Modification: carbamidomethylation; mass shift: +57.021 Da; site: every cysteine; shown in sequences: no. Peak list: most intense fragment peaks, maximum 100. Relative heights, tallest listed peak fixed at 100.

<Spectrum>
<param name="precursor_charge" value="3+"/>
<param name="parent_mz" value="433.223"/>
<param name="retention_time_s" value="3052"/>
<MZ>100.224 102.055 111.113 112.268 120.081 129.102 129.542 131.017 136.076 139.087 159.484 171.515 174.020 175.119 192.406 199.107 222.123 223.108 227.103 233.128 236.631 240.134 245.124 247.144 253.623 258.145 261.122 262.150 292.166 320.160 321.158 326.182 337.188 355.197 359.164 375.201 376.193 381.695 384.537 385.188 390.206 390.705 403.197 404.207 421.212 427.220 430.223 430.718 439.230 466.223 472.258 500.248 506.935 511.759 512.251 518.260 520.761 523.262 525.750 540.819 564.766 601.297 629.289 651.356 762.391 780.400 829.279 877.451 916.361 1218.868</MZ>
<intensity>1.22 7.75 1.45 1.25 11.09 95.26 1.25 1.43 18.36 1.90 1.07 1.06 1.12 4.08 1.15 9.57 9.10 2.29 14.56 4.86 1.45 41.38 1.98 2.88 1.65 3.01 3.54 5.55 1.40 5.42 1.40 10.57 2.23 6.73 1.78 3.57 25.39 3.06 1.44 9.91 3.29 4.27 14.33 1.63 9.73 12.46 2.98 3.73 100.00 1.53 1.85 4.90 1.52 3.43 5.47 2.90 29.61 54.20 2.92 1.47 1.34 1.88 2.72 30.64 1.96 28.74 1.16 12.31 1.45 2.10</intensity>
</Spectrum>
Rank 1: EKYPEKFNSR
Estimated confidence: 99%
PTMs: none
Formula: C58H88N16O18
Monoisotopic mass: 1296.6463 Da
Bonds covered: 9 of 9
Residues whose order the peaks leave open: none
Labelled peaks:
175.119: y1 +R
262.150: y2 +S
376.193: y3 +N
523.262: y4 +F
651.356: y5 +K
326.182: y5++
780.400: y6 +E
390.705: y6++
877.451: y7 +P
439.230: y7++
520.761: y8++ +Y
390.206: y9+++ +K
258.145: b2 +EK
518.260: b4 +YP
245.124: y2-NH3
359.164: y3-NH3
253.623: y4-NH3++
762.391: y6-H2O
381.695: y6-H2O++
430.223: y7-H2O++
430.718: y7-NH3++
511.759: y8-H2O++
512.251: y8-NH3++
240.134: b2-H2O
403.197: b3-H2O
500.248: b4-H2O
629.289: b5-H2O
102.055: a1
427.220: parent-H2O+++
199.107: int PE-CO
227.103: int PE
233.128: int YP-CO
261.122: int YP
292.166: int KY
337.188: int PEK-H2O
355.197: int PEK
120.081: imm. F
136.076: imm. Y

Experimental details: Organism(s): Homo sapiens. Peptides were produced with trypsin as the protease. For these spectra the fragmentation method was HCD.